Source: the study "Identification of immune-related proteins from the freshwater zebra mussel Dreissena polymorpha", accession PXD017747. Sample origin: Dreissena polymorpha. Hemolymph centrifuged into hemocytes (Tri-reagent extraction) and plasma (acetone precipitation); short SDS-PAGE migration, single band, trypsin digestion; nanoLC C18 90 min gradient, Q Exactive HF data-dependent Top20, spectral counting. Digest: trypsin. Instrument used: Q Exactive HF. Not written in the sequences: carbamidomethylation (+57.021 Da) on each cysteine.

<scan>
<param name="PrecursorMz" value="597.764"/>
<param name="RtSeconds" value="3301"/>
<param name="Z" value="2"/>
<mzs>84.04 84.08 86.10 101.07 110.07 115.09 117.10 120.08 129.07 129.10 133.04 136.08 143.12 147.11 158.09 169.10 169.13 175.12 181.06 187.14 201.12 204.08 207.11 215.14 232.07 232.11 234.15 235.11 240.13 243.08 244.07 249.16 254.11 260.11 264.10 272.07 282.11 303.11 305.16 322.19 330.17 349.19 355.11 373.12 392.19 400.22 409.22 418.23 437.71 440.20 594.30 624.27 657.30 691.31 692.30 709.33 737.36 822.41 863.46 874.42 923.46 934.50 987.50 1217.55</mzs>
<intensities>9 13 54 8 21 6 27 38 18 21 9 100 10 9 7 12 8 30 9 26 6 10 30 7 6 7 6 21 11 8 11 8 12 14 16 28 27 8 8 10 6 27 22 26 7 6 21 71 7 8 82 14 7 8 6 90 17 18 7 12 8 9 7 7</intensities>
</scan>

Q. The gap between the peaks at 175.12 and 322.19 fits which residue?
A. The spacing comes out at 147.07. That corresponds to phenylalanine (F), residue mass 147.07.

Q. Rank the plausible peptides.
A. (-17.03)-QCTIDGQSFR - 0.99

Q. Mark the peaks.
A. 84.04 a1 | 86.10 L/I immonium | 101.07 Q immonium | 120.08 F immonium | 133.04 C(cam) immonium | 158.09 y1-NH3 | 175.12 y1 | 187.14 int(TI-CO) | 215.14 int(TI) | 244.07 a2 | 272.07 b2 | 305.16 y2-NH3 | 322.19 y2 | 330.17 int(TID) | 355.11 b3-H2O | 373.12 b3 | 392.19 y3-NH3 | 409.22 y3 | 594.30 y5 | 691.31 y6-H2O | 692.30 y6-NH3 | 709.33 y6 | 822.41 y7 | 923.46 y8
Apparently also in the isolation window: YAAATVDDLHLYNGDR [z=3] - 235.11 b2 | 624.27 y5 | 737.36 y6 | 874.42 y7 | 987.50 y8